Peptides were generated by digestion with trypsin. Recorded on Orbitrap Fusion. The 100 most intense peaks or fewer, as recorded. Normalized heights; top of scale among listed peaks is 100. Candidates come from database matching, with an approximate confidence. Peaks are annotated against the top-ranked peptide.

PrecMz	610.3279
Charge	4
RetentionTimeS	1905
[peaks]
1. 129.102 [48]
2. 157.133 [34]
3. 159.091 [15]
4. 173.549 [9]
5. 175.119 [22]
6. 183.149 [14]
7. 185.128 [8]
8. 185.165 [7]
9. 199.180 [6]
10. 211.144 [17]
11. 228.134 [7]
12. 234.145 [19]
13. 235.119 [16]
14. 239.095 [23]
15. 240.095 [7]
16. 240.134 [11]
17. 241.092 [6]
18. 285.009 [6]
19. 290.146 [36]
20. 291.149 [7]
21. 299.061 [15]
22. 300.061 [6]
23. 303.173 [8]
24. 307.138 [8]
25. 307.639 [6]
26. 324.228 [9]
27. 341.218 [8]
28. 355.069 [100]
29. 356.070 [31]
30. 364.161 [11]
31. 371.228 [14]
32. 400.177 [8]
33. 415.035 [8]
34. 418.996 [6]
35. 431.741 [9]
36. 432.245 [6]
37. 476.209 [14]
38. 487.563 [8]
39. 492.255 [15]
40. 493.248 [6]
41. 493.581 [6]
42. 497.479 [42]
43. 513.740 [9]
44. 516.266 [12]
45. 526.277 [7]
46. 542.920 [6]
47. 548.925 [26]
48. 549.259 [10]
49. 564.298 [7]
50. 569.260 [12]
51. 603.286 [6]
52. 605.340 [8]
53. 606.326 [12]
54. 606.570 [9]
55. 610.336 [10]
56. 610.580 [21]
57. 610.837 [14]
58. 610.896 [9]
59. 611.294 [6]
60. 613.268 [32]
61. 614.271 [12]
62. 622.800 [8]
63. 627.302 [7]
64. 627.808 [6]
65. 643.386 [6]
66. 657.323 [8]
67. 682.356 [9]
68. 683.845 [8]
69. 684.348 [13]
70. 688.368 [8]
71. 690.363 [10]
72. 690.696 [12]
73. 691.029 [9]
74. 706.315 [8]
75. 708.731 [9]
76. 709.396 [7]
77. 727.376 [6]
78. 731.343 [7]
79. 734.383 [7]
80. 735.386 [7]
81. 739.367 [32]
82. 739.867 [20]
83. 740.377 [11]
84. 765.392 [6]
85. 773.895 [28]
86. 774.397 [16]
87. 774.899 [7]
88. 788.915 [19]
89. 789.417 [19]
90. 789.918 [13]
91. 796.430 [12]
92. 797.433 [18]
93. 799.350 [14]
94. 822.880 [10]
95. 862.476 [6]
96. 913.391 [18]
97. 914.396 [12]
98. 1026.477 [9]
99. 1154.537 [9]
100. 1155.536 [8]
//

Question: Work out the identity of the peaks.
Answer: y1 at 175.119 | y2 at 290.146 | y4 at 476.209 | y5 at 613.268 | y5²⁺ at 307.138 | y6 at 799.350 | y6²⁺ at 400.177 | y7 at 913.391 | y8 at 1026.477 | y8²⁺ at 513.740 | y9 at 1154.537 | y10²⁺ at 627.302 | y11²⁺ at 683.845 | y13²⁺ at 788.915 | y13³⁺ at 526.277 | b3 at 371.228 | b5 at 605.340 | b5²⁺ at 303.173 | b6 at 734.383 | b7 at 862.476 | b7²⁺ at 431.741 | y9-NH3²⁺ at 569.260 | int. PLL at 324.228 | int. LVQ at 341.218 | int. EPH at 364.161 | int. PHEK at 492.255 | W immonium at 159.091 | y2 M+1 at 291.149 | y5²⁺ M+1 at 307.639 | b7²⁺ M+1 at 432.245 | y5 M+1 at 614.271 | y10²⁺ M+1 at 627.808 | y11²⁺ M+1 at 684.348 | b6 M+1 at 735.386 | y13²⁺ M+1 at 789.417 | y13²⁺ M+2 at 789.918 | y7 M+1 at 914.396 | y9 M+1 at 1155.536

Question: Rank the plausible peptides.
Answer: KLEPHEKPLLVQLNWHADDR
Certainty: almost certain
Alternative assignments: none